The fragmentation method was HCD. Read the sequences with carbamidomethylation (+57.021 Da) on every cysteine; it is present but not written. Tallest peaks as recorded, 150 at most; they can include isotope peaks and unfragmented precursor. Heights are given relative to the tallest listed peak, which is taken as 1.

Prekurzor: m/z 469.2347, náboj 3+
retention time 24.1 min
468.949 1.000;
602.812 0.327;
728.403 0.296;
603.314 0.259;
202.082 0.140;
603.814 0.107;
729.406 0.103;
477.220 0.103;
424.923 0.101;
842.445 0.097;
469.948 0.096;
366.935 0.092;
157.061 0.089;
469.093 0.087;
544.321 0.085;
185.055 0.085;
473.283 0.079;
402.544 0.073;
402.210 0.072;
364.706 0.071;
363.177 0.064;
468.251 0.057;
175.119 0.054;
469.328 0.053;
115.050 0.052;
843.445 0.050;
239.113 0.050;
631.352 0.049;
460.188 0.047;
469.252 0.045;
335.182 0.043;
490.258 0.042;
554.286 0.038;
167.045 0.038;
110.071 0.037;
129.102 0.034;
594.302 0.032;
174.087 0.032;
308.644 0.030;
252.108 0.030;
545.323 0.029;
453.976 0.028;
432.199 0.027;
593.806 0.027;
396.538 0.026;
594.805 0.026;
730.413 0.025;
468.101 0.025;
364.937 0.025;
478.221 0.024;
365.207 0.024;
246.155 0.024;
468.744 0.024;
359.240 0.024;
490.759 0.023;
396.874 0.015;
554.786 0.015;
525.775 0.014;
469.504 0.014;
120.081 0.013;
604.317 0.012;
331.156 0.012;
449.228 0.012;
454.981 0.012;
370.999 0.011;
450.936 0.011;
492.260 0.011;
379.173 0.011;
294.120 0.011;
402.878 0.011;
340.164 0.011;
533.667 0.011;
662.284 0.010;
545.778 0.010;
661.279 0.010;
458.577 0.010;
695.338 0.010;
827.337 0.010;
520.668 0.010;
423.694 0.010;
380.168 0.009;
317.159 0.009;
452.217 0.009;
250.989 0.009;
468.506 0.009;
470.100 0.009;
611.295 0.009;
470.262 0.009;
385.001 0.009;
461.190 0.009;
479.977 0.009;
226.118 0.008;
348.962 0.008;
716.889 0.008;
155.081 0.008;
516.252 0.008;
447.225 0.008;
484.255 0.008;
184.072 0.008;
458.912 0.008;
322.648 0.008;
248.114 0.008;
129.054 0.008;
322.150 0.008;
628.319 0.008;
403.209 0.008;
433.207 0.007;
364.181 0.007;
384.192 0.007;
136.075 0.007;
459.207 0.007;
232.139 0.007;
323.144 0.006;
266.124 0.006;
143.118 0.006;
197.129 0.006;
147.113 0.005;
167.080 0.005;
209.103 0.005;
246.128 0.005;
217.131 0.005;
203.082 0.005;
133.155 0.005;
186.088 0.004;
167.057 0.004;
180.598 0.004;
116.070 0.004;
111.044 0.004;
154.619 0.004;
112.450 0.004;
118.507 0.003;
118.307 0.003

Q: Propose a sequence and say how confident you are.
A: SNPGAHNPSANLAR, 99%

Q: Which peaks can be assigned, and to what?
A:
m/z 110.071: Imm-H
m/z 155.081: PG internal
m/z 174.087: a(2)
m/z 175.119: y(1)
m/z 184.072: b(2)-H2O
m/z 185.055: b(2)-NH3
m/z 186.088: AN internal
m/z 202.082: b(2)
m/z 209.103: AH internal
m/z 226.118: PGA internal
m/z 246.155: y(2)
m/z 252.108: HN internal
m/z 266.124: GAH internal
m/z 323.144: AHN internal
m/z 359.240: y(3)
m/z 363.177: PGAH internal
m/z 364.181: PGAH internal iso1
m/z 364.706: y(7) 2+
m/z 365.207: y(7) 2+ iso1
m/z 379.173: b(8)-H2O 2+
m/z 380.168: GAHN internal
m/z 402.210: y(12) 3+
m/z 402.544: y(12) 3+ iso1
m/z 402.878: y(12) 3+ iso2
m/z 403.209: y(12) 3+ iso3
m/z 473.283: y(4)
m/z 477.220: PGAHN internal
m/z 478.221: PGAHN internal iso1
m/z 490.258: y(9) 2+
m/z 490.759: y(9) 2+ iso1
m/z 525.775: y(10) 2+
m/z 544.321: y(5)
m/z 545.323: y(5) iso1
m/z 545.778: y(11)-NH3 2+
m/z 554.286: y(11) 2+
m/z 554.786: y(11) 2+ iso1
m/z 593.806: y(12)-H2O 2+
m/z 594.302: y(12)-NH3 2+
m/z 594.805: y(12)-NH3 2+ iso1
m/z 602.812: y(12) 2+
m/z 603.314: y(12) 2+ iso1
m/z 603.814: y(12) 2+ iso2
m/z 604.317: y(12) 2+ iso3
m/z 631.352: y(6)
m/z 728.403: y(7)
m/z 729.406: y(7) iso1
m/z 730.413: y(7) iso2
m/z 842.445: y(8)
m/z 843.445: y(8) iso1